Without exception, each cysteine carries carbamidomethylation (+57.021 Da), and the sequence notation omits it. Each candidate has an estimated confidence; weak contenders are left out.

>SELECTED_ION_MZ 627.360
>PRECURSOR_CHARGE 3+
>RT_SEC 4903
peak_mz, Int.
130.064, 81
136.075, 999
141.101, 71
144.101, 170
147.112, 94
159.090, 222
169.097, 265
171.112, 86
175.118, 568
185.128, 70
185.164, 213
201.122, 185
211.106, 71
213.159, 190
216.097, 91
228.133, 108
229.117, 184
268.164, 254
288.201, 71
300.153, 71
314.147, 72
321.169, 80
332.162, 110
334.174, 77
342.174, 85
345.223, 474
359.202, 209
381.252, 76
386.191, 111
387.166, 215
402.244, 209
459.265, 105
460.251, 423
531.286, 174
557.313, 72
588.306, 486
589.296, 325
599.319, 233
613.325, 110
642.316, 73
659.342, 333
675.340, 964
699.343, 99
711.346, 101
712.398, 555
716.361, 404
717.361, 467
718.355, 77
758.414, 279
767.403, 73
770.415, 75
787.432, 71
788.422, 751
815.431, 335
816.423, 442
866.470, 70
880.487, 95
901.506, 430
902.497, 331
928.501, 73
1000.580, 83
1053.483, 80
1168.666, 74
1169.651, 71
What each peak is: 675.34: y6 | 788.42: y7 | 175.12: y1 | 712.40: b6 | 588.31: y5 | 901.51: y8 | 460.25: y4 | 268.16: internal PAV | 599.32: b5 | 159.09: W immonium | 387.17: b3 | 359.20: y3 | 880.49: b8 | 342.17: y3-NH3 | 1000.58: y9 | 381.25: internal LPAV | 770.42: y7-H2O | 1168.67: y11 | 300.15: internal AEV
Best candidate: WAEVLLPAVLLSQTPSR
Posterior probability: 99%
Mods: none
Elemental formula: C87H142N22O24
Explained intensity: 42%
Taxon: Phaeodactylum tricornutum
Order not fixed by the main ion series: W1-E3, V4-L5, P7-A8, P15-S16

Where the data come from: The specimen is from Phaeodactylum tricornutum. Recorded for this sample: material: cells. The proteins were cleaved with trypsin. Mass spectrometer used: Q Exactive Plus.